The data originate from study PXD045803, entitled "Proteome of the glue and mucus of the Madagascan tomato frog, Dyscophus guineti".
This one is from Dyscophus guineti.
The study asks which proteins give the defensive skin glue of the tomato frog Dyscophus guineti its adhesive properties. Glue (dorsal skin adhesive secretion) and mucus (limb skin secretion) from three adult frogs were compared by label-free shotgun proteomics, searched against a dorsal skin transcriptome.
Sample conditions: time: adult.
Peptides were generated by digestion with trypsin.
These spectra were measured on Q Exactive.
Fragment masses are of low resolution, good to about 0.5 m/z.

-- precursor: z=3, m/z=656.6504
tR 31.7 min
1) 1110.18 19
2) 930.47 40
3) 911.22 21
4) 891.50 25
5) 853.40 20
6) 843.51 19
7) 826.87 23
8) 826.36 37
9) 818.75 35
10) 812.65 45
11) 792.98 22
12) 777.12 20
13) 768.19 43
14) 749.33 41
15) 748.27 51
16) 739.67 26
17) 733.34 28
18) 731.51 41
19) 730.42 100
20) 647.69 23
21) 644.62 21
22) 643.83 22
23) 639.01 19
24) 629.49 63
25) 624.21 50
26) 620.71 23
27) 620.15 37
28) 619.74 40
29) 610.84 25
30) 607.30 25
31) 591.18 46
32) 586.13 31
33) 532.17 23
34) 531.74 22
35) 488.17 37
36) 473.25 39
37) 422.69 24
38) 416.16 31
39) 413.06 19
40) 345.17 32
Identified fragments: 345.17: y3, 416.16: y4, 473.25: y5, 586.13: y6, 730.42: y8, 843.51: y9, 422.69: y9²⁺, 930.47: y10, 826.36: y16²⁺, 619.74: b11²⁺, 748.27: b14²⁺, 777.12: b15²⁺, 812.65: b16²⁺, 911.22: b18²⁺, 610.84: b11-H2O²⁺, 731.51: y8 13C
Interpretation: GMKPGM[+15.9949]SWM[+15.9949]SIGSLGAPTK [0.65]; else GM[+15.9949]KPGMSWM[+15.9949]SIGSLGAPTK [0.15]; else GM[+15.9949]KPGM[+15.9949]SWMSIGSLGAPTK [0.05]
From protein: PRIT domain-containing protein (A0AAU7BBB6)
Residues: 2630-2648
Measured neutral mass: 1966.929 Da